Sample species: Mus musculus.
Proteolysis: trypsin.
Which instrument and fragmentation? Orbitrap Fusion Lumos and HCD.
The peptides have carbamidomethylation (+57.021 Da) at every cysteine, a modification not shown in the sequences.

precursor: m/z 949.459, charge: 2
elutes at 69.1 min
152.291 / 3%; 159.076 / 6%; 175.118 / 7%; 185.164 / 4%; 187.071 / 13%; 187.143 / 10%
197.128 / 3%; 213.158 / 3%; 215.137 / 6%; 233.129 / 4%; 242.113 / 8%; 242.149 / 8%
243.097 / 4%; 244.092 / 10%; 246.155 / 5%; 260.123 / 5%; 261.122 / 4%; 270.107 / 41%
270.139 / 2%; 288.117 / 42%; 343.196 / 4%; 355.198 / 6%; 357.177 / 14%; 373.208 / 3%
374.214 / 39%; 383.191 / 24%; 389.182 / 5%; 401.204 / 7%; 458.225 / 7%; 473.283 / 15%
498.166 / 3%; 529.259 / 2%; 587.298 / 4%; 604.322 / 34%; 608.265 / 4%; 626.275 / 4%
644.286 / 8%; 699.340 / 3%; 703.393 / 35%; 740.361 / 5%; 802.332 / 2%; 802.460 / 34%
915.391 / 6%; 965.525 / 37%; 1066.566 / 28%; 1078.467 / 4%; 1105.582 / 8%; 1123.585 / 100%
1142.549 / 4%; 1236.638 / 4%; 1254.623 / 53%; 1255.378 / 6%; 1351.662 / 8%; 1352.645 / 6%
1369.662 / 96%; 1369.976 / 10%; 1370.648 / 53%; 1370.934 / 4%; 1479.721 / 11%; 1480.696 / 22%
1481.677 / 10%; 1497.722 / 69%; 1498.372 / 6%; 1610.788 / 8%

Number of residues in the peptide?
Residue count: 18.

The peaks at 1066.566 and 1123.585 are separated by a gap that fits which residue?
The step is 57.019; glycine (G) has residue mass 57.021 and matches it.

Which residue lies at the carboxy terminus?
Residue: arginine (R).

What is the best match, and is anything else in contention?
DATLQDMGTYVVMVGAAR
Est. probability: 0.99

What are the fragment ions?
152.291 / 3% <n/a>; 159.076 / 6% <a2>; 175.118 / 7% <y1>; 185.164 / 4% <n/a>; 187.071 / 13% <b2>; 187.143 / 10% <internal-TL-CO>
197.128 / 3% <internal-TL-H2O>; 213.158 / 3% <n/a>; 215.137 / 6% <internal-TL>; 233.129 / 4% <n/a>; 242.113 / 8% <n/a>; 242.149 / 8% <internal-LQ>
243.097 / 4% <n/a>; 244.092 / 10% <internal-QD>; 246.155 / 5% <y2>; 260.123 / 5% <a3>; 261.122 / 4% <n/a>; 270.107 / 41% <b3-H2O>
270.139 / 2% <n/a>; 288.117 / 42% <b3>; 343.196 / 4% <internal-TLQ>; 355.198 / 6% <n/a>; 357.177 / 14% <internal-LQD>; 373.208 / 3% <a4>
374.214 / 39% <y4>; 383.191 / 24% <b4-H2O>; 389.182 / 5% <n/a>; 401.204 / 7% <b4>; 458.225 / 7% <internal-TLQD>; 473.283 / 15% <y5>
498.166 / 3% <n/a>; 529.259 / 2% <b5>; 587.298 / 4% <y6-NH3>; 604.322 / 34% <y6>; 608.265 / 4% <n/a>; 626.275 / 4% <b6-H2O>
644.286 / 8% <b6>; 699.340 / 3% <n/a>; 703.393 / 35% <y7>; 740.361 / 5% <y14-H2O(2+)>; 802.332 / 2% <n/a>; 802.460 / 34% <y8>
915.391 / 6% <b9-H2O>; 965.525 / 37% <y9>; 1066.566 / 28% <y10>; 1078.467 / 4% <b10-H2O>; 1105.582 / 8% <y11-H2O>; 1123.585 / 100% <y11>
1142.549 / 4% <n/a>; 1236.638 / 4% <y12-H2O>; 1254.623 / 53% <y12>; 1255.378 / 6% <n/a>; 1351.662 / 8% <y13-H2O>; 1352.645 / 6% <y13-NH3>
1369.662 / 96% <y13>; 1369.976 / 10% <n/a>; 1370.648 / 53% <n/a>; 1370.934 / 4% <n/a>; 1479.721 / 11% <y14-H2O>; 1480.696 / 22% <y14-NH3>
1481.677 / 10% <n/a>; 1497.722 / 69% <y14>; 1498.372 / 6% <n/a>; 1610.788 / 8% <y15>

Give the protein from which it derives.
Titin (Ttn, A2ASS6), residues 14401 to 14418.

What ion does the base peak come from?
Ion y11 is the peak at m/z 1123.585: the last 11 residues (GTYVVMVGAAR), charge 1+.

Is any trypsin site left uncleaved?
Count: 0.